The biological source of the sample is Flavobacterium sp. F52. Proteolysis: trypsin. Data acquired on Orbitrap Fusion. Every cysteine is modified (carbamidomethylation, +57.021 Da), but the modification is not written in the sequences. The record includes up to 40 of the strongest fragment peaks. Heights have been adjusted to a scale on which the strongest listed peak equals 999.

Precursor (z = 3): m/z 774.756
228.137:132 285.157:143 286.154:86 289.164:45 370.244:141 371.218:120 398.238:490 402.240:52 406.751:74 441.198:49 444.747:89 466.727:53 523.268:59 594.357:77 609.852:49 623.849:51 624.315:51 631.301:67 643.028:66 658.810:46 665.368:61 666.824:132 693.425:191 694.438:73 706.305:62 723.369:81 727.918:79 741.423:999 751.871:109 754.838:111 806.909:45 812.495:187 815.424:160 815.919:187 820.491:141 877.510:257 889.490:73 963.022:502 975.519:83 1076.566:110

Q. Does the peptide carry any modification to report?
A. None.

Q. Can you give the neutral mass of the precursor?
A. 2321.246 Da, which is the difference m/z − 1.00728 multiplied by 3.

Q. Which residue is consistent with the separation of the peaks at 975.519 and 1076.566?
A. A difference of 101.047 is observed; it matches threonine (T), residue mass 101.048.

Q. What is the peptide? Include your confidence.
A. NLGIPVVPVEDITSFPEILGGR - 0.99

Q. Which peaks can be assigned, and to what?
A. 289.164 [y_3], 402.240 [y_4], 741.423 [y_7], 371.218 [y_7²⁺], 444.747 [y_8²⁺], 975.519 [y_9], 1076.566 [y_10], 815.424 [y_15²⁺], 963.022 [y_18²⁺], 228.137 [b_2], 285.157 [b_3], 398.238 [b_4], 594.357 [b_6], 693.425 [b_7], 806.909 [y_15-NH3²⁺], 370.244 [a_4], 441.198 [PVED internal], 815.919 [y_15²⁺ 13C]